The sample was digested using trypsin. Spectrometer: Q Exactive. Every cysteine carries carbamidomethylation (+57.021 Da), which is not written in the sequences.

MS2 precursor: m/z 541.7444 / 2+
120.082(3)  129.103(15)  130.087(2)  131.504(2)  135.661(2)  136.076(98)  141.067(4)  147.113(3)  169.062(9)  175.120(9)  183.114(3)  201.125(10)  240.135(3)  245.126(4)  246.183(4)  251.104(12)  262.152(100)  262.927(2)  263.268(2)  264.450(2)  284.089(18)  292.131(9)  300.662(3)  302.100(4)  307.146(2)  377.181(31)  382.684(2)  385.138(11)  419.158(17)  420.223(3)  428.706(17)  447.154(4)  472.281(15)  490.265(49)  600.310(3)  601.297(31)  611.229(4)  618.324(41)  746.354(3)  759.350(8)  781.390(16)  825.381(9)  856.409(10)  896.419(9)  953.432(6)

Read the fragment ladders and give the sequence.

The uncharged mass of the precursor at m/z 541.7444 (2+) is 1081.474 Da.

y fragments, read from the C-terminus, starting with one water and one proton (19.018):
y1 175.120: +156.102 = R
y2 262.152: +87.032 = S
y3 377.181: +115.029 = D
y4 490.265: +113.084 = L/I
y5 618.324: +128.059 = Q
y6 781.390: +163.066 = Y
y7 896.419: +115.029 = D
y8 953.432: +57.013 = G
MH+ exceeds the last y ion by 129.05, corresponding to E

Assigned peptide EGDYQLDSR, theoretical mass 1081.468 Da. These steps cannot tell L from I.

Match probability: 99%
What each peak is: {"y2": 262.152, "immonium Y": 136.076, "y4": 490.265, "y5": 618.324, "y3": 377.181, "y5-NH3": 601.297, "b3-H2O": 284.089, "y6": 781.390, "b2-H2O": 169.062, "y7": 896.419, "int YQ": 292.131, "y1": 175.120, "y8": 953.432, "b3": 302.100, "y2-NH3": 245.126, "b4-H2O": 447.154, "y5-H2O++": 300.662, "y5-H2O": 600.310, "y6-NH3++": 382.684}